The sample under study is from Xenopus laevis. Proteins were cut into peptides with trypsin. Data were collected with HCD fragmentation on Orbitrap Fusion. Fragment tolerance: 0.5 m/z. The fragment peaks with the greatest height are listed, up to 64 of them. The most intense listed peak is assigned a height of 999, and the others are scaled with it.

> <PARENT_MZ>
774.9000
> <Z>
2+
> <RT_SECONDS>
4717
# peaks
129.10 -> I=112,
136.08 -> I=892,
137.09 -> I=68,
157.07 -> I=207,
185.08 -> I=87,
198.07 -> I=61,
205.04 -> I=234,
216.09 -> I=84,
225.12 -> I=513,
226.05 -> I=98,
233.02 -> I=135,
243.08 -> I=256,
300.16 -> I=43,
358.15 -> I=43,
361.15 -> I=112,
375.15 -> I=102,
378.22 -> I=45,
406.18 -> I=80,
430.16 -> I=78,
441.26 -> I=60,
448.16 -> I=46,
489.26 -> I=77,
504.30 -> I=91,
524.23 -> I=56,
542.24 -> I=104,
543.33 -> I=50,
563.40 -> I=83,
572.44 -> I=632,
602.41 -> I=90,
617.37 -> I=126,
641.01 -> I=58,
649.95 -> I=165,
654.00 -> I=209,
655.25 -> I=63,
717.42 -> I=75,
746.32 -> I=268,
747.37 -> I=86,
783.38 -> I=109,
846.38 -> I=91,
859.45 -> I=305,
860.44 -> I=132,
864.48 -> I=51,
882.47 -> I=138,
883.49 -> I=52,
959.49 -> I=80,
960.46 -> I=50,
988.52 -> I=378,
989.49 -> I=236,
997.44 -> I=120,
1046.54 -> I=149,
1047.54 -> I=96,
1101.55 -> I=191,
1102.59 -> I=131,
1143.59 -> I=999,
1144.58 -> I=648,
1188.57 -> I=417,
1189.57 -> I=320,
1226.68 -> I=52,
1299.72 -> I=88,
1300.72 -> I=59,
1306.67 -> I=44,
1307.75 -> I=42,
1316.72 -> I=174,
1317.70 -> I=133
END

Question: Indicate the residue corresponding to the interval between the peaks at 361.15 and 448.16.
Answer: Observed 87.01, residue mass 87.03, matched to serine (S).

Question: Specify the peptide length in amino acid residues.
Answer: Residues: 13.

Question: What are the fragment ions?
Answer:
y1-H2O 157.07
a2 205.04
b2 233.02
y3-NH3 358.15
b3 361.15
y3 375.15
b4-H2O 430.16
b4 448.16
y4 504.30
y9-H2O(2+) 542.24
y5 617.37
y11-H2O(2+) 649.95
y6 746.32
y6 M+1 747.37
y7 859.45
y7 M+1 860.44
y8 988.52
y8 M+1 989.49
y9 1101.55
y9 M+1 1102.59
y10 1188.57
y10 M+1 1189.57
y11-NH3 1299.72
y11-NH3 M+1 1300.72
y11 1316.72
y11 M+1 1317.70

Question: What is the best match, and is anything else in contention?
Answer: TMQSLEIELESLR
Chance of being right: 99%

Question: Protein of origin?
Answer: Keratin, type I cytoskeletal 18-A (krt18-a, P08802), residues 300 to 312; the same sequence is also encoded elsewhere (other genes: 3).

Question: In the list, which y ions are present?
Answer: y3, y4, y5, y6, y7, y8, y9, y10 and y11.

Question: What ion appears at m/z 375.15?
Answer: Ion y3 is the peak at m/z 375.15: the last 3 residues (SLR), charge 1+.

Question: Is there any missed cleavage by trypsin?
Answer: The peptide contains none.